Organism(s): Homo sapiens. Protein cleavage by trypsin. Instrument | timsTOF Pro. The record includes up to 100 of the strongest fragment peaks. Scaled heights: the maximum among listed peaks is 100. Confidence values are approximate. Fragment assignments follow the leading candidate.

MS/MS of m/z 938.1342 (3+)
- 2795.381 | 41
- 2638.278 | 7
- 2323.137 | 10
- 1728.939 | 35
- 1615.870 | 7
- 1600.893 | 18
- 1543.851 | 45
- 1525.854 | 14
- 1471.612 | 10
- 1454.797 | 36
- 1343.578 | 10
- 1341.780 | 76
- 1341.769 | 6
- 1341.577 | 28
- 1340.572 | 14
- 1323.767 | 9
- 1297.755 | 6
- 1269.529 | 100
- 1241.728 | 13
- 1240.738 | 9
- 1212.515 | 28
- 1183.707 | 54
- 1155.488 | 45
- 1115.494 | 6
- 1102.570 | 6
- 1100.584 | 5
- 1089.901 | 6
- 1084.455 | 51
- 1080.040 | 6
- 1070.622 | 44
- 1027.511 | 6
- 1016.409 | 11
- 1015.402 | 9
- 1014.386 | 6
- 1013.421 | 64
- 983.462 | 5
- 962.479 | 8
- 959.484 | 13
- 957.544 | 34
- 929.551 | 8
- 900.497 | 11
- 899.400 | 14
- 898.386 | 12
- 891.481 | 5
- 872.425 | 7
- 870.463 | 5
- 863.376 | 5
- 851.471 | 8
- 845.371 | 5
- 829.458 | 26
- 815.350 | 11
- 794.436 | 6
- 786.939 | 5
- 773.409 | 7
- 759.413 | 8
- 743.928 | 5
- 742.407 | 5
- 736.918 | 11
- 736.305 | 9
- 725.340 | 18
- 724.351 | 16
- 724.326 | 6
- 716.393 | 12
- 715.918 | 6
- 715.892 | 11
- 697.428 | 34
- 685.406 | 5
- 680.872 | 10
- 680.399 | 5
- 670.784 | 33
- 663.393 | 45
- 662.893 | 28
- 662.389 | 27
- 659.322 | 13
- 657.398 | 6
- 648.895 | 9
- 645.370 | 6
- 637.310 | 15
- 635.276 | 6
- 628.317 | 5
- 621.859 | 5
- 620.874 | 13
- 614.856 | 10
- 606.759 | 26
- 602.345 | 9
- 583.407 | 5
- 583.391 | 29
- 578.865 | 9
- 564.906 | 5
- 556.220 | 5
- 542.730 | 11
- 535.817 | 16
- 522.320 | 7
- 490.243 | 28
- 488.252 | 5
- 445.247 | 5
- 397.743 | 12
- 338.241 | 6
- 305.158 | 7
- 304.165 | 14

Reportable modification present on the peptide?
Yep: propionamide on C20.

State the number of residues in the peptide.
Number of residues: 25.

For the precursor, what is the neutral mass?
Using (m/z − 1.00728) × 3, the mass is 2811.381 Da.

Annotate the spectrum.
304.165 y_2 | 490.243 y_3 | 637.310 y_4 | 724.351 y_5 | 898.386 y_6 | 1013.421 y_7 | 1084.455 y_8 | 542.730 y_8^2 | 1155.488 y_9 | 1212.515 y_10 | 606.759 y_10^2 | 1269.529 y_11 | 635.276 y_11^2 | 1340.572 y_12 | 670.784 y_12^2 | 1471.612 y_13 | 736.305 y_13^2 | 815.350 y_15^2 | 1115.494 y_20^2 | 583.391 b_5 | 697.428 b_6 | 397.743 b_7^2 | 957.544 b_8 | 1070.622 b_9 | 535.817 b_9^2 | 1183.707 b_10 | 1240.738 b_11 | 620.874 b_11^2 | 1341.780 b_12 | 736.918 b_13^2 | 1543.851 b_14 | 1600.893 b_15 | 829.458 b_16^2 | 1728.939 b_17 | 900.497 b_18^2 | 2323.137 b_22 | 2638.278 b_24 | 863.376 y_16-NH3^2 | 680.399 b_6-NH3 | 1323.767 b_12-H2O | 662.389 b_12-H2O^2 | 1454.797 b_13-H2O | 1525.854 b_14-H2O | 891.481 b_18-H2O^2 | 1080.040 b_21-NH3^2 | 929.551 a_8 | 488.252 int. INPY | 662.893 b_12-H2O^2 M+1 | 663.393 b_12-H2O^2 M+2

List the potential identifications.
KVIEINPYLLGTMAGGAADC[Propionamide]SFWER
Match confidence: firm
Lower-ranked matches: -

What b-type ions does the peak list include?
b5, b6, b7, b8, b9, b10, b11, b12, b13, b14, b15, b16, b17, b18, b22 and b24.

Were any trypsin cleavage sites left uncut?
After K1; 1 in total.

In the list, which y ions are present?
y2, y3, y4, y5, y6, y7, y8, y9, y10, y11, y12, y13, y15 and y20.

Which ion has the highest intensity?
At m/z 1269.529 the ion is y_11, which denotes the last 11 residues (GGAADCSFWER), charge 1+.